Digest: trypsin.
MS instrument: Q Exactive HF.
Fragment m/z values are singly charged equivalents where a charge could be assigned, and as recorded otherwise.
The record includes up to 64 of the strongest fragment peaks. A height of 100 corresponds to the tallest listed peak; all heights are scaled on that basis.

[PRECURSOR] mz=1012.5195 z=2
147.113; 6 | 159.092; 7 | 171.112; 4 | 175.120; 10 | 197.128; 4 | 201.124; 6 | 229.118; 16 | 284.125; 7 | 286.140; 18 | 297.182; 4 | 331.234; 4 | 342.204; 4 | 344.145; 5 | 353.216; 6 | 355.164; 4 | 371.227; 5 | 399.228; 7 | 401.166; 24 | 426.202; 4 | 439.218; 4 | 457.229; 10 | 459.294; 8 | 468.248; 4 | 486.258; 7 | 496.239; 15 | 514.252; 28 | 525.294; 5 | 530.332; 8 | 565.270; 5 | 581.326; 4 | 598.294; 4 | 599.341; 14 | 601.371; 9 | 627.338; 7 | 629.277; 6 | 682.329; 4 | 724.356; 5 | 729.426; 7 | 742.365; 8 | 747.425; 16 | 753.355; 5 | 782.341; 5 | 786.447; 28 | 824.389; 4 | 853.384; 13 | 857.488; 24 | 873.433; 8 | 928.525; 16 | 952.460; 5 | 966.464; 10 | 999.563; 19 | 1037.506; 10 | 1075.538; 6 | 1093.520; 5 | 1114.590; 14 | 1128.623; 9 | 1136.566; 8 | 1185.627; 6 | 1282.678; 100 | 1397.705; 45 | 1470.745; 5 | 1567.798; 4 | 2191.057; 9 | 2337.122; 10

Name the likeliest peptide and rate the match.
#1 LDLDGIDPADAAAGGAAAGAALK | 99%

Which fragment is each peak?
147.113 (y1) | 171.112 (internal-GI) | 201.124 (a2) | 229.118 (b2) | 284.125 (internal-DPA) | 286.140 (internal-LDG) | 331.234 (y3) | 342.204 (b3) | 344.145 (internal-DLD) | 355.164 (internal-PADA) | 399.228 (internal-LDGI) | 401.166 (internal-DLDG) | 426.202 (internal-PADAA) | 439.218 (b4-18) | 457.229 (b4) | 459.294 (y5) | 486.258 (a5) | 496.239 (b5-18) | 514.252 (b5) | 530.332 (y6) | 599.341 (a6) | 601.371 (y7) | 627.338 (b6) | 724.356 (b7-18) | 729.426 (y9) | 742.365 (b7) | 786.447 (y10) | 857.488 (y11) | 928.525 (y12) | 999.563 (y13) | 1114.590 (y14) | 1185.627 (y15) | 1282.678 (y16) | 1397.705 (y17) | 1567.798 (y19)

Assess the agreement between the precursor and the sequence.
Calc. m/z 1012.5184, error +1.1 ppm.

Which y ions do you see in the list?
y1, y3, y5, y6, y7, y9, y10, y11, y12, y13, y14, y15, y16, y17 and y19.

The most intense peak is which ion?
m/z 1282.678: y16, the last 16 residues (PADAAAGGAAAGAALK), charge 1+.

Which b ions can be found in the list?
b2, b3, b4, b5, b6 and b7.